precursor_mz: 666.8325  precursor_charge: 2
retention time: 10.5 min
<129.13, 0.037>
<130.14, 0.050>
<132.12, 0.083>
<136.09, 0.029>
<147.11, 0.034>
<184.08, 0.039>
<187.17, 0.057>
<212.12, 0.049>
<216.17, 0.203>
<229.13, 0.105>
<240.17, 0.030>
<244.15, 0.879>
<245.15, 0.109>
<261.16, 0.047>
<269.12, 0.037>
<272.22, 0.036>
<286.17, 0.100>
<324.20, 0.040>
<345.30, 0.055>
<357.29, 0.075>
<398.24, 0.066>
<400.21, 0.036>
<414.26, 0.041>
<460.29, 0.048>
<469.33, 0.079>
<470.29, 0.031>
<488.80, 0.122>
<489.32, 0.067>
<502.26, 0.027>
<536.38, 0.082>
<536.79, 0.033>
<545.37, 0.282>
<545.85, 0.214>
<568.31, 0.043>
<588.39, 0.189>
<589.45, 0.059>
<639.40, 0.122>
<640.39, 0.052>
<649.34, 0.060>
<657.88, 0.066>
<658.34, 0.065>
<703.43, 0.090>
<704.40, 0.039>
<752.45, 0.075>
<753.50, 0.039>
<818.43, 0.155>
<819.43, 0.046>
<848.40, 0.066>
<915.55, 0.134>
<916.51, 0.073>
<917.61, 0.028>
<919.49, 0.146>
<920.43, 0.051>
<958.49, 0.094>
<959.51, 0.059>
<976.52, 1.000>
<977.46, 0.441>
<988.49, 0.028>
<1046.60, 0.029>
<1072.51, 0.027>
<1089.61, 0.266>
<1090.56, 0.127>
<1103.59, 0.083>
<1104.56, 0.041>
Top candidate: GWIGTDDSRPTK
Estimated probability: 99%
Mods: none | Molecular formula: C57H89N17O20 | Calculated monoisotopic mass: 1331.6470 Da | Mass error: +2.6 ppm | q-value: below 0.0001 | Residues the ladder does not order: G1-W2, S8-R9, P10-T11
Annotation: 147.11 (y1); 345.30 (y3); 588.39 (y5); 703.43 (y6); 818.43 (y7); 919.49 (y8); 460.29 (y8++); 976.52 (y9); 488.80 (y9++); 1089.61 (y10); 545.37 (y10++); 244.15 (b2); 357.29 (b3); 414.26 (b4); 988.49 (b9); 129.13 (y1-H2O); 130.14 (y1-NH3); 958.49 (y9-H2O); 1072.51 (y10-NH3); 536.38 (y10-H2O++); 216.17 (a2); 657.88 (prec-H2O++); 589.45 (y5 M+1); 704.40 (y6 M+1); 819.43 (y7 M+1); 920.43 (y8 M+1); 977.46 (y9 M+1); 1090.56 (y10 M+1)

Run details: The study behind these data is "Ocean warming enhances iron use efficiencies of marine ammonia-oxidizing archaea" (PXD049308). The specimen is from Nitrosopumilus maritimus SCM1. Mid-exponential cells; proteins extracted by modified bead-beating method, trypsin digested; LC-MS/MS on Dionex nanoLC coupled to Thermo Orbitrap Fusion. The peptides result from digestion with trypsin. Run on Orbitrap Fusion. Fragment tolerance: 0.5 m/z.